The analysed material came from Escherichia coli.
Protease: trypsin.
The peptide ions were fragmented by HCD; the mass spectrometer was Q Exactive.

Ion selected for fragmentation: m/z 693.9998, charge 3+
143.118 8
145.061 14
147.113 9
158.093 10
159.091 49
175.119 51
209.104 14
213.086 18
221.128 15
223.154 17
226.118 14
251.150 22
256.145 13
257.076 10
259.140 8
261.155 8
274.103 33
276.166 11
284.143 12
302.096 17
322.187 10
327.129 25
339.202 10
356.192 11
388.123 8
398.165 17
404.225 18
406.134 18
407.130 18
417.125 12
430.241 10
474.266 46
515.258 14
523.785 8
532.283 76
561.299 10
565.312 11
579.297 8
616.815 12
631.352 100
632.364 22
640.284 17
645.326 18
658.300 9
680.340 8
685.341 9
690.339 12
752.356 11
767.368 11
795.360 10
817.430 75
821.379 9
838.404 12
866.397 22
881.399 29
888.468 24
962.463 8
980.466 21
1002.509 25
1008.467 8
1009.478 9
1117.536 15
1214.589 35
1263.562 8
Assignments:
175.12 → y1 +R
276.17 → y2 +T
404.23 → y3 +Q
532.28 → y4 +Q
631.35 → y5 +V
817.43 → y6 +W
888.47 → y7 +A
1002.51 → y8 +N
1117.54 → y9 +D
1214.59 → y10 +P
302.10 → b2 +[+57.0215]-DE
417.13 → b3 +D
658.30 → b5 +KL
795.36 → b6 +H
866.40 → b7 +A
1263.56 → b11
158.09 → y1-NH3
259.14 → y2-NH3
515.26 → y4-NH3
145.06 → a1
274.10 → a2
767.37 → a6
838.40 → a7
209.10 → internal-HA
213.09 → internal-PD
223.15 → internal-LH-CO
251.15 → internal-LH
322.19 → internal-LHA
327.13 → internal-PDN
356.19 → internal-VQQ
398.17 → internal-APDN
159.09 → imm W
Leading candidate: [+57.0215]-DEDKLHAPDNAWVQQTR (moderate)